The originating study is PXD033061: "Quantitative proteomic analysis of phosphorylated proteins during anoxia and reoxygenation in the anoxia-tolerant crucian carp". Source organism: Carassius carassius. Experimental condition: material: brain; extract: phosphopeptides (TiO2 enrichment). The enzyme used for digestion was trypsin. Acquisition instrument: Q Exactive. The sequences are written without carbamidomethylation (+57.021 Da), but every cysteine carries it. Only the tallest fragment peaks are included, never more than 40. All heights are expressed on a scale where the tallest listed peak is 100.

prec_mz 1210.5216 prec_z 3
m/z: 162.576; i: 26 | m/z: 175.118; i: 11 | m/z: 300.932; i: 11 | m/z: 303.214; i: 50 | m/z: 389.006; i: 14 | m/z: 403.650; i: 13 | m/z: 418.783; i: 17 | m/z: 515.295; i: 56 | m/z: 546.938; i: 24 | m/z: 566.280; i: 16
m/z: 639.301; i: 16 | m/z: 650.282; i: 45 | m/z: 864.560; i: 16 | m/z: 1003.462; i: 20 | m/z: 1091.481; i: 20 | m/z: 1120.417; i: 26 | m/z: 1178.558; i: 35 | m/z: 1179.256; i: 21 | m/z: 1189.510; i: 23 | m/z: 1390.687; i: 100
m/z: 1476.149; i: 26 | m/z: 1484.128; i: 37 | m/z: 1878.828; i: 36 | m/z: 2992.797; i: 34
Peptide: M(+15.99)LPHAPGVQMQAIPEDAVQEDS(+79.97)GDEEEDPDKR
Assignment confidence: 85%
Competing matches: another sequence or form (confidence 15%)
Elemental formula: C146H230N41O61PS2; Theoretical neutral mass: 3628.5335 Da; Precursor error: +2.6 ppm; Cleavages seen: 8 of 31; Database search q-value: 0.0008; Neutral mass: 3628.543 Da; Order not fixed by the main ion series: M1-A5, G7-A12, P14-S22, G23-D28, P29-D30
Ion assignments:
y1	175.118
y2	303.214
y4	515.295
y10	1189.510
y19 2+	1120.417
y26 2+	1484.128
b5	566.280
b12 2+	639.301
b13	1390.687